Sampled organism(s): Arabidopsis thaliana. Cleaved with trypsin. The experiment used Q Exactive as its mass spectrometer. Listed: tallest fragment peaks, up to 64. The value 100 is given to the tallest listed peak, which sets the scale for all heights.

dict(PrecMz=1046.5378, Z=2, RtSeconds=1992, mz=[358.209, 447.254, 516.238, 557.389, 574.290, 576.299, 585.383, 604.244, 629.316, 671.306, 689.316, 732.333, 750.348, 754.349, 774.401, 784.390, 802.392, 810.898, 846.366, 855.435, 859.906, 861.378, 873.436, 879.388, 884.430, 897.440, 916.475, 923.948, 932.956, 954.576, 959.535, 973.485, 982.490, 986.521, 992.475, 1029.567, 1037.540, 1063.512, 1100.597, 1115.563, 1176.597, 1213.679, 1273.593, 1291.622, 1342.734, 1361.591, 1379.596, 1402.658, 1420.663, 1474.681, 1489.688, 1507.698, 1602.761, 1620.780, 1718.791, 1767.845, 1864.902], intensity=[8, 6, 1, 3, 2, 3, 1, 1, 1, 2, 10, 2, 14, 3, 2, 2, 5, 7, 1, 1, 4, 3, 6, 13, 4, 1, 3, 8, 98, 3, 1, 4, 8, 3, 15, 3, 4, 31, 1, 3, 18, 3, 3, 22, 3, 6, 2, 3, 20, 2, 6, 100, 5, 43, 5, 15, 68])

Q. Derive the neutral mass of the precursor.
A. A neutral mass of 2091.061 Da follows from (m/z − 1.00728) × 2.

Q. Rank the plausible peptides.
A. {"KVPFISEDIALEC(+71.04)EGKDK": "highly likely"}

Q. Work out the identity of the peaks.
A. y4 447.254, y5 576.299, y6 750.348, y7 879.388, y8 992.475, y9 1063.512, y10 1176.597, y11 1291.622, y12 1420.663, y13 1507.698, y13++ 754.349, y14 1620.780, y14++ 810.898, y15 1767.845, y15++ 884.430, y16 1864.902, y16++ 932.956, y17++ 982.490, b5 585.383, b8 916.475, b9 1029.567, b10 1100.597, b11 1213.679, b12 1342.734, b17++ 973.485, y6-H2O 732.333, y7-H2O 861.378, y12-H2O 1402.658, y13-H2O 1489.688, y14-H2O 1602.761, y16-H2O++ 923.948, parent-H2O++ 1037.540, internal-PFISE 574.290, internal-PFISED 689.316

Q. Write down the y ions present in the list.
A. y4, y5, y6, y7, y8, y9, y10, y11, y12, y13, y14, y15, y16 and y17.